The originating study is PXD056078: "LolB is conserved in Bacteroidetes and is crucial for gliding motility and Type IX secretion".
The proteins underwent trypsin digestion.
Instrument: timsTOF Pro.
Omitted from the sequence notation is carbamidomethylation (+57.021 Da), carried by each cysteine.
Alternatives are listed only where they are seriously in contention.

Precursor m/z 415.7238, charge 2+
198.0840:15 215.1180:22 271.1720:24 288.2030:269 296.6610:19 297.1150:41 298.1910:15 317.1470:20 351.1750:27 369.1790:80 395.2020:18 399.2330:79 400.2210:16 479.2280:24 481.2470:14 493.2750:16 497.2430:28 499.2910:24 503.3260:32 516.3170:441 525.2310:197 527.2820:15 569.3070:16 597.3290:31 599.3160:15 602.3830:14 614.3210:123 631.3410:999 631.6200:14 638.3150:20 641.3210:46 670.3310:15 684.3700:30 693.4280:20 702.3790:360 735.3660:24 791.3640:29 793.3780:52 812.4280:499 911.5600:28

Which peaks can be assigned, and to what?
271.1720 is y2-NH3; 288.2030 is y2; 297.1150 is b3-H2O; 399.2330 is y3-H2O; 400.2210 is y3-NH3; 499.2910 is y4-NH3; 516.3170 is y4; 525.2310 is b5-H2O; 614.3210 is y5-NH3; 631.3410 is y5; 638.3150 is b6-H2O; 684.3700 is y6-H2O; 702.3790 is y6

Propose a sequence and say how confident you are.
1. QADVEIR (99%)

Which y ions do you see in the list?
y2, y4, y5 and y6.

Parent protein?
Transporter (BKM63_07285, A0A1J7BVM6), residues 336 to 342; the same sequence is also encoded elsewhere (other genes: 1).

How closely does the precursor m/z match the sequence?
From the calculated m/z, 415.7220, an error of +4.4 ppm follows.

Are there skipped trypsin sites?
None.